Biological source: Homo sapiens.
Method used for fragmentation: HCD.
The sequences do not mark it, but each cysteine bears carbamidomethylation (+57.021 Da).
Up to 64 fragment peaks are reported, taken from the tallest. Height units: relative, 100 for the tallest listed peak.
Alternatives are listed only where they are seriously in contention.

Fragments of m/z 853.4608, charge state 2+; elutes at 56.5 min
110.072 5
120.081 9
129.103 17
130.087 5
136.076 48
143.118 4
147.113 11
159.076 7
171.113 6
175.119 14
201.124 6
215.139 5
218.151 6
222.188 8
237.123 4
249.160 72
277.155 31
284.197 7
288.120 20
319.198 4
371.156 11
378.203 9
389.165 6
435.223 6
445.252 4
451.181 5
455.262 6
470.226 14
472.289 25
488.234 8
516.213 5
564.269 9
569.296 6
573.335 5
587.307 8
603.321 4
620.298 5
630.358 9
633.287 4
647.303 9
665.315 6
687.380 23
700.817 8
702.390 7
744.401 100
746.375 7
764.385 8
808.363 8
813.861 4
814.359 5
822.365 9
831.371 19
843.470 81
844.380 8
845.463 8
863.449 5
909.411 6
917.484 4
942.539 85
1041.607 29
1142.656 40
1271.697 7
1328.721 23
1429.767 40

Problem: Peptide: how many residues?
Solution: 17 residues.

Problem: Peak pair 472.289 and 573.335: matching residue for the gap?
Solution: gap=101.046; residue=threonine (T); residue mass=101.048

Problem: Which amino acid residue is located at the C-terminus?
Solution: L/I (leucine or isoleucine).

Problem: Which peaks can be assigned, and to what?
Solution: 472.289 y(4)+; 573.335 y(5)+ +T; 630.358 y(6)+ +G; 687.380 y(7)+ +G; 744.401 y(8)+ +G; 843.470 y(9)+ +V; 942.539 y(10)+ +V; 1041.607 y(11)+ +V; 1142.656 y(12)+ +T; 1271.697 y(13)+ +E; 1328.721 y(14)+ +G; 1429.767 y(15)+ +T; 277.155 b(2)+ +YI; 378.203 b(3)+ +T; 435.223 b(4)+ +G; 564.269 b(5)+ +E; 665.315 b(6)+ +T; 764.385 b(7)+ +V; 863.449 b(8)+ +V; 455.262 y(4)-NH3+; 647.303 b(6)-H2O+; 746.375 b(7)-H2O+; 249.160 a(2)+; 159.076 int(TG); 201.124 int(TV); 215.139 int(IT); 288.120 int(TGE); 389.165 int(TGET); 136.076 immonium Y

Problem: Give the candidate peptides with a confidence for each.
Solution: YITGETVVVGGGTPSRL (99%)

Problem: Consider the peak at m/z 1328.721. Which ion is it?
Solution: You are looking at y(14)+ at m/z 1328.721, which corresponds to the last 14 residues (GETVVVGGGTPSRL), charge 1+.

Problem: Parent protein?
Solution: Dehydrogenase/reductase SDR family member 4 (DHRS4, Q9BTZ2), residues 262 to 278.

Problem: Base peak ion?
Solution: Ion y(8)+ is the peak at m/z 744.401: the last 8 residues (GGGTPSRL), charge 1+.